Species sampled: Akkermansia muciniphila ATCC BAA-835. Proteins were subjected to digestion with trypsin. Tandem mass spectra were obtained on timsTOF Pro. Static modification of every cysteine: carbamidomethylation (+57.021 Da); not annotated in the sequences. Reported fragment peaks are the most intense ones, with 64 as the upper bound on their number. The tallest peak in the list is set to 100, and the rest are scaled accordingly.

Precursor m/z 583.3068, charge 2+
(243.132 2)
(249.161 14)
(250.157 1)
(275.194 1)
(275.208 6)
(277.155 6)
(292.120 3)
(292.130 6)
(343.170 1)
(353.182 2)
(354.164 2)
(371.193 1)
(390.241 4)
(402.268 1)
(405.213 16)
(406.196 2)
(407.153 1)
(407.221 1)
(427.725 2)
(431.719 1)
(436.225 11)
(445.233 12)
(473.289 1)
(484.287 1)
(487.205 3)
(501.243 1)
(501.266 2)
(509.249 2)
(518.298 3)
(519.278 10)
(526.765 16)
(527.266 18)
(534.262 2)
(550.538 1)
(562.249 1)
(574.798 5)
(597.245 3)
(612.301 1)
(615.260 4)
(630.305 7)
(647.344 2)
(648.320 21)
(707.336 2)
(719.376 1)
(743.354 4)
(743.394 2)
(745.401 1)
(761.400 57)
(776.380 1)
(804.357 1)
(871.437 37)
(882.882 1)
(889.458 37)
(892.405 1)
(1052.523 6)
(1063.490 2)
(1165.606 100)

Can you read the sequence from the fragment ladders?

Precursor m/z 583.3068 at 2+ works out to 1164.599 Da neutral mass.

Series: y; read from: C-terminus; start: water plus a proton (19.018):
y2 275.208: +256.190 = maybe K + K
y4 519.278: +244.070 = a gap (could be D + E, or M(+15.99) + P, in either order)
y5 648.320: +129.042 = E
y6 761.400: +113.080 = L/I
y7 889.458: +128.058 = Q
y8 1052.523: +163.065 = Y
Delta (MH+ - last y): 113.08 = L/I

b series, read from the N-terminus, starting from a proton (1.007):
b2 277.155: +276.148 = a gap (could be L/I + Y, in either order)
b3 405.213: +128.058 = Q
b4 518.298: +113.085 = L/I
b5 647.344: +129.046 = E
b6 776.380: +129.036 = E
What remains between the final b ion and the whole peptide (MH+, less water)? 371.22 = residues left unassigned

b 776.380 plus y 275.208 differs from the neutral mass plus two protons by 115.03 = D

That gives LYQLEED[256.190 Da]; these steps do not settle the rest. L is written for L/I.

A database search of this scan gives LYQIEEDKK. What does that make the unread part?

The gap of 256.190 is KK, calculated 256.190.
Its calculated mass is 1164.603 Da, and the precursor gives 1164.599.

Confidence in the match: 99%
Matched peaks:
243.132,IE internal
249.161,a2
275.208,y2
277.155,b2
292.130,YQ internal
353.182,QIE-18 internal
371.193,QIE internal
405.213,b3
436.225,y7-18^2+
445.233,y7^2+
487.205,IEED internal
501.266,b4-17
518.298,b4
519.278,y4
526.765,y8^2+
527.266,y8^2+ 13C
574.798,precursor-17^2+
630.305,b5-17
647.344,b5
648.320,y5
743.394,y6-18
761.400,y6
776.380,b6
889.458,y7
1052.523,y8
1165.606,precursor